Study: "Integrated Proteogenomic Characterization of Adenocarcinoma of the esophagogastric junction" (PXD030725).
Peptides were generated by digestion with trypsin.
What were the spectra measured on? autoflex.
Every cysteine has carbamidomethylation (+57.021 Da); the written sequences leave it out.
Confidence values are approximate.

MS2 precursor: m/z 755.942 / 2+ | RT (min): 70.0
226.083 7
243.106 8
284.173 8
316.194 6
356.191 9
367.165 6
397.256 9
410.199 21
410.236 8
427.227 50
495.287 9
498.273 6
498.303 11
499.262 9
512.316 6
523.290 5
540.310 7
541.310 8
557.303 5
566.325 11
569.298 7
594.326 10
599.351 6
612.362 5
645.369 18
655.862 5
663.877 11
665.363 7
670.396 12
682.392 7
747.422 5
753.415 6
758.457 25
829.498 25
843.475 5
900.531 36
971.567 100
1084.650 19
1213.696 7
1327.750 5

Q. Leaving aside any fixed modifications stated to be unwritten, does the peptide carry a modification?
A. None to report.

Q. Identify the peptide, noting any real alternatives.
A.
#1 AINQIAAALFTIHK - 0.99

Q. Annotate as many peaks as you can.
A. 284.173: y2, 356.191: int. INQ, 397.256: y3, 410.199: b4-NH3, 427.227: b4, 498.303: y4, 499.262: int. FTIH, 512.316: a5, 523.290: b5-NH3, 540.310: b5, 594.326: b6-NH3, 645.369: y5, 663.877: y12++, 665.363: b7-NH3, 682.392: b7, 747.422: parent-NH3++, 753.415: b8, 758.457: y6, 829.498: y7, 900.531: y8, 971.567: y9, 1084.650: y10

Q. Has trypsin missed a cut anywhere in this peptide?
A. Missed sites: 0.

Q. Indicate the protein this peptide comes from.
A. Nck-associated protein 1 (NCKAP1, Q9Y2A7), residues 1035 to 1048.

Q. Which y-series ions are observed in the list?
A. y2, y3, y4, y5, y6, y7, y8, y9, y10 and y12.